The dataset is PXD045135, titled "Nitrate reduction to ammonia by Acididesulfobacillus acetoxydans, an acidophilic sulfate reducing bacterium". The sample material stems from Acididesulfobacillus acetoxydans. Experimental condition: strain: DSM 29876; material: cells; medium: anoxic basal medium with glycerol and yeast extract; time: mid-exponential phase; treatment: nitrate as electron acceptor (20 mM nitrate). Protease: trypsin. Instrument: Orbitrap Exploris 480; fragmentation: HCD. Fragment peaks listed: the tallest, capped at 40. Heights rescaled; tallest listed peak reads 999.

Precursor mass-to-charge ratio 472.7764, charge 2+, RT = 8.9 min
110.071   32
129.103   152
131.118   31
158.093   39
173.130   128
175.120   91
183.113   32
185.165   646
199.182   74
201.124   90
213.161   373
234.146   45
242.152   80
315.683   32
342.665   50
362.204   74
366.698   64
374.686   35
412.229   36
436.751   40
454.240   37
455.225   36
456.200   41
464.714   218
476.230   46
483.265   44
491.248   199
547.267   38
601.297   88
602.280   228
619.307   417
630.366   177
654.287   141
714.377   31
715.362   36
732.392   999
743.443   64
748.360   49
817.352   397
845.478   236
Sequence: VLIQEQSK
Confidence: 99%
Modified residues: none
Chemical formula: C41H73N11O14
Explained intensity: 65%
Cleavages seen: 6 of 7
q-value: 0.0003
Source protein: Chaperone protein HtpG (htpG, A0A8S0XBU3)
Residues: 291-298
Order not shown by the fragments: S7-K8
Fragment matches:
mz,ion
129.103,y1-H2O
185.165,a2
213.161,b2
234.146,y2
242.152,internal IQ
362.204,y3
366.698,y6++
491.248,y4
601.297,y5-H2O
602.280,y5-NH3
619.307,y5
714.377,y6-H2O
715.362,y6-NH3
732.392,y6
845.478,y7